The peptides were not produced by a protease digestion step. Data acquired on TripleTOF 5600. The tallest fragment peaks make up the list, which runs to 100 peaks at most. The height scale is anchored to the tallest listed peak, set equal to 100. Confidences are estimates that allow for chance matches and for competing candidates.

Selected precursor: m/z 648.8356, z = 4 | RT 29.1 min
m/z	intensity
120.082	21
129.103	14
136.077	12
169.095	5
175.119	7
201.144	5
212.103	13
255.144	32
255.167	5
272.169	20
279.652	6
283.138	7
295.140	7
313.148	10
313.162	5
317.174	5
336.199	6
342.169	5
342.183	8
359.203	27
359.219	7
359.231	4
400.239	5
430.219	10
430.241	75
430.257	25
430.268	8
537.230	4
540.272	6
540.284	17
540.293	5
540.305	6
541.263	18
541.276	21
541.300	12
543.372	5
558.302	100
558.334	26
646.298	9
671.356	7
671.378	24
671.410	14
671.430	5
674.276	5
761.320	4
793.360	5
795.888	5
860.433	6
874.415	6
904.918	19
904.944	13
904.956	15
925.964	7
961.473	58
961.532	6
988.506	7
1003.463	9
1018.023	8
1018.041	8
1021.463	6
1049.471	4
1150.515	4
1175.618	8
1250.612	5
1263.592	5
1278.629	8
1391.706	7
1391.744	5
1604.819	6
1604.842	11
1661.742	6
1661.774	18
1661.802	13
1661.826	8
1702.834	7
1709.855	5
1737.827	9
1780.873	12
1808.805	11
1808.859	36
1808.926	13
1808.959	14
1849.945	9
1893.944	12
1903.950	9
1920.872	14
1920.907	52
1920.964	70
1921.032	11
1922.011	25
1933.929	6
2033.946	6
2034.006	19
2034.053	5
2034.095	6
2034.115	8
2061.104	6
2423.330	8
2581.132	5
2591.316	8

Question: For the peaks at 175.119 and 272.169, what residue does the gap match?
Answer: With a residue mass of 97.053, proline (P) matches the gap of 97.050.

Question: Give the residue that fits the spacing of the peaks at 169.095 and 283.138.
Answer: Spacing 114.043 -> asparagine (N), residue mass 114.043.

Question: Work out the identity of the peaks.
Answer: 120.082 [F immonium] | 169.095 [b_2] | 175.119 [y_1] | 212.103 [internal PN] | 255.144 [a_3] | 272.169 [y_2] | 279.652 [y_5^2] | 283.138 [b_3] | 295.140 [internal PNT-H2O] | 313.148 [internal PNT] | 336.199 [y_6^2] | 342.183 [y_3-NH3] | 359.203 [y_3] | 430.219 [internal SWR] | 430.241 [y_4] | 540.293 [y_5-H2O] | 541.276 [y_5-NH3] | 558.302 [y_5] | 671.378 [y_6] | 860.433 [y_14^2] | 904.944 [b_15^2] | 961.473 [b_16^2] | 988.506 [b_9] | 1018.023 [b_17^2] | 1175.618 [y_10] | 1604.819 [y_13] | 1661.802 [b_14] | 1702.834 [y_14-NH3] | 1780.873 [a_15] | 1808.859 [b_15] | 1893.944 [a_16] | 1903.950 [b_16-H2O] | 1922.011 [b_16] | 1933.929 [y_16]

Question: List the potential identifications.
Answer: {"APNTFKTLDSWRDEFLIQASPR": "firm, 99%"}

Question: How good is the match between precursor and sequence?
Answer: Using the theoretical m/z of 648.8356, one obtains an error of 0.0 ppm.